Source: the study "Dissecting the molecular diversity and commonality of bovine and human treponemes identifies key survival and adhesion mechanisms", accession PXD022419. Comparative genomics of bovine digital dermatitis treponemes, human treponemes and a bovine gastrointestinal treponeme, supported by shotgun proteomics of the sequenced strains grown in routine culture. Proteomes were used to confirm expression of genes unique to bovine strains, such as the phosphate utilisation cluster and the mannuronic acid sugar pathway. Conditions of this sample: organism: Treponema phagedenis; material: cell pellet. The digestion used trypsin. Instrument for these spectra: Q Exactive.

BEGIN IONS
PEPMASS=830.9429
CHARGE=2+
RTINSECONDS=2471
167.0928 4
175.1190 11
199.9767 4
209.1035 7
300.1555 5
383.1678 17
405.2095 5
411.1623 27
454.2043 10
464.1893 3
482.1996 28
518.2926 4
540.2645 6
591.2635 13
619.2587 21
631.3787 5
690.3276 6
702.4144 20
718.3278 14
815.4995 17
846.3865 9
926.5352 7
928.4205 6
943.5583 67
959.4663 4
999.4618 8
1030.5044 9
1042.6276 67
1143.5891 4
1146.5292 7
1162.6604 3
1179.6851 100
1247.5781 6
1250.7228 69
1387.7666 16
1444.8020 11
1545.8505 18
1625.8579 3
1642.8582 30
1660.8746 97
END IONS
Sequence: DTGHAHVQIALLTER (firm)
Monoisotopic mass: 1659.8693 Da; Mass error: +1.2 ppm; Explained intensity: 88%; Bond coverage: 12 of 14; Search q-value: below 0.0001; Precursor neutral mass: 1659.871 Da; Order taken from the database: G3-H4, T13-E14
Fragment matches: y1 = 175.1190 | int HA = 209.1035 | a4 = 383.1678 | y3 = 405.2095 | b4 = 411.1623 | a5 = 454.2043 | b5-H2O = 464.1893 | b5 = 482.1996 | y4 = 518.2926 | a6 = 591.2635 | b6 = 619.2587 | y5 = 631.3787 | a7 = 690.3276 | y6 = 702.4144 | b7 = 718.3278 | y7 = 815.4995 | b8 = 846.3865 | y8-NH3 = 926.5352 | y8 = 943.5583 | b9 = 959.4663 | b10 = 1030.5044 | y9 = 1042.6276 | b11 = 1143.5891 | y10-NH3 = 1162.6604 | y10 = 1179.6851 | y11 = 1250.7228 | y13 = 1444.8020 | y14 = 1545.8505 | precursor = 1660.8746